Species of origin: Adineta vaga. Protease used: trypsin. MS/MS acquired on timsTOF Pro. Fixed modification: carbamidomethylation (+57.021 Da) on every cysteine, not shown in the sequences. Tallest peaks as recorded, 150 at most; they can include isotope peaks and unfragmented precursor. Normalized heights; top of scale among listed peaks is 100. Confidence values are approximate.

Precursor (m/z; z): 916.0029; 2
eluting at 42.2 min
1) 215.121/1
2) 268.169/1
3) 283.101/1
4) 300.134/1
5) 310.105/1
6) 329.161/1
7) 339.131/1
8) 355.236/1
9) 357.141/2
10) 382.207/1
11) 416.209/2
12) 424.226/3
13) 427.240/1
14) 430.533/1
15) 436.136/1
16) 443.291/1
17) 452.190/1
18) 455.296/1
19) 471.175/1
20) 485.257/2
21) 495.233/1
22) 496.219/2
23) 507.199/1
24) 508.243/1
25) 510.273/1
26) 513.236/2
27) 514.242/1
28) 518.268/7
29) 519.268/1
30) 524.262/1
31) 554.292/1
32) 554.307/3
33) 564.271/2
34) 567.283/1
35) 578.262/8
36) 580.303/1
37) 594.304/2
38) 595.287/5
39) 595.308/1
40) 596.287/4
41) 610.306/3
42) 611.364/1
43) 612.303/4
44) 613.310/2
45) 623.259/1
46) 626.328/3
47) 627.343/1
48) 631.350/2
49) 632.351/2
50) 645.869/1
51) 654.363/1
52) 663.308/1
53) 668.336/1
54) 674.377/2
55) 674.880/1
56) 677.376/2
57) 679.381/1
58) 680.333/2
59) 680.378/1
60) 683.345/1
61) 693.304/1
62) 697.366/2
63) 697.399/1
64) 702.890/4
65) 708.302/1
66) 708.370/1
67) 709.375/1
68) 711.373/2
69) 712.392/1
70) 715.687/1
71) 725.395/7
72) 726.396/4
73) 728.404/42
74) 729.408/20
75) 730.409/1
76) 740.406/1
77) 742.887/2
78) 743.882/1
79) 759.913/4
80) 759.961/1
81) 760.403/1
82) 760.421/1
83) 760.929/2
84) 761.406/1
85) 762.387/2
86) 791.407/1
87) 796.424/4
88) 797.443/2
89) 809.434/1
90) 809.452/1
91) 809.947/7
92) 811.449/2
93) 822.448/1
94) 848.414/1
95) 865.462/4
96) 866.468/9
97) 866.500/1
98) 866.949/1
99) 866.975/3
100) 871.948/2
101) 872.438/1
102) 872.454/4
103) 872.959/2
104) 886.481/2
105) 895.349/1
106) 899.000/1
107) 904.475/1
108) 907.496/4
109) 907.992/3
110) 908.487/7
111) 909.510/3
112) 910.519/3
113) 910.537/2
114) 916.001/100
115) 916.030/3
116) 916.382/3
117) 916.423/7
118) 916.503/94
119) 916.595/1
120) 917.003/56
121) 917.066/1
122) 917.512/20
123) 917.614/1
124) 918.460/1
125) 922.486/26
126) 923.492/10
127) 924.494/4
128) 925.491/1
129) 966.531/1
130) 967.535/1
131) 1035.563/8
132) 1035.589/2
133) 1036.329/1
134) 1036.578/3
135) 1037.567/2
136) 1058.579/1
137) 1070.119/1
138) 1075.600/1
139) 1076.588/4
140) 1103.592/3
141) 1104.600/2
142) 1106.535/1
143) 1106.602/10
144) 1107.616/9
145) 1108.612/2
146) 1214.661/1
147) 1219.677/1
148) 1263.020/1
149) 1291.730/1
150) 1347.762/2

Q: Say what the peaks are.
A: 518.268 y(6), 519.268 y(6) M+1, 594.304 b(7)-H2O, 595.287 b(7)-NH3, 595.308 b(7)-H2O M+1, 612.303 b(7), 613.310 b(7) M+1, 631.350 y(7), 632.351 y(7) M+1, 645.869 y(14)²⁺, 674.377 y(15)²⁺, 674.880 y(15)²⁺ M+1, 677.376 b(15)-NH3²⁺, 697.399 a(8), 702.890 y(16)²⁺, 708.370 b(8)-NH3, 711.373 y(8)-NH3, 712.392 b(16)-H2O²⁺, 725.395 b(8), 726.396 b(8) M+1, 728.404 y(8), 729.408 y(8) M+1, 730.409 y(8) M+2, 759.913 y(17)²⁺, 760.421 y(17)²⁺ M+1, 760.929 y(17)²⁺ M+2, 796.424 b(9), 809.434 y(18)²⁺, 865.462 y(9), 866.468 y(19)²⁺, 866.975 y(19)²⁺ M+1, 904.475 y(10)-H2O, 907.496 parent-NH3²⁺, 907.992 parent-NH3²⁺ M+1, 909.510 b(10), 910.519 b(10) M+1, 916.001 parent²⁺, 922.486 y(10), 923.492 y(10) M+1, 924.494 y(10) M+2, 925.491 y(10) M+3, 966.531 b(11), 967.535 b(11) M+1, 1035.563 y(11), 1075.600 a(12), 1103.592 b(12), 1104.600 b(12) M+1, 1106.602 y(12), 1219.677 y(13), 1347.762 y(15)

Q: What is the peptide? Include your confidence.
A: VNVNGGAIALGHPLGASGAR [99%]

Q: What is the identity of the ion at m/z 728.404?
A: At m/z 728.404 the ion is y(8), which denotes the last 8 residues (PLGASGAR), charge 1+.

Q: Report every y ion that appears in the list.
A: y6, y7, y8, y9, y10, y11, y12, y13, y14, y15, y16, y17, y18 and y19.